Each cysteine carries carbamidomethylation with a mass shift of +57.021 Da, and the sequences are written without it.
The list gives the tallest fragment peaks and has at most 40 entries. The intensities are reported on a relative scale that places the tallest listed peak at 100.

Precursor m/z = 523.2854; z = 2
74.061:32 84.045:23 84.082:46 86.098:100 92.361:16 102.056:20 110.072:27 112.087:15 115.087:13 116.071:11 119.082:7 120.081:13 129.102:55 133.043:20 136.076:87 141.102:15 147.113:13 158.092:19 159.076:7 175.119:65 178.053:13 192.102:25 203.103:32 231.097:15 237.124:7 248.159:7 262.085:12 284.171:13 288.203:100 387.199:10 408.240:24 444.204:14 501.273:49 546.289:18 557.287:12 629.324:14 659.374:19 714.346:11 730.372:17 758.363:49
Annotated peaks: 86.10 Imm-L/I, 288.20 y2, 175.12 y1, 758.36 b6, 74.06 a1, 84.05 Imm-E-H2O, 102.06 Imm-E, 659.37 y5, 158.09 y1-NH3, 546.29 y4, 730.37 a6, 112.09 Imm-R-NH3, 629.32 b5, 387.20 b3
Call: TRELEELR
Conf.: fair, 80%
Alternatives: TERLEELR (speculative, 15%)
The peaks leave doubt about the order of one residue pair.
Neutral mass: 1044.556 Da

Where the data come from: Sample source (organism): Salmo salar. The study tested how diets with graded levels of black soldier fly larvae meal or paste, replacing part of the protein of a fishmeal and plant protein control diet, affect gut health, immune response and the skin mucus proteome of pre-smolt Atlantic salmon. Seven diets (two controls, three larvae meal levels, two larvae paste levels) were fed to triplicate tanks for seven weeks, and skin mucus from three fish per diet was analysed by label-free proteomics. Proteins were cut into peptides with trypsin. The mass spectrometer used was Q Exactive, with HCD as the fragmentation method.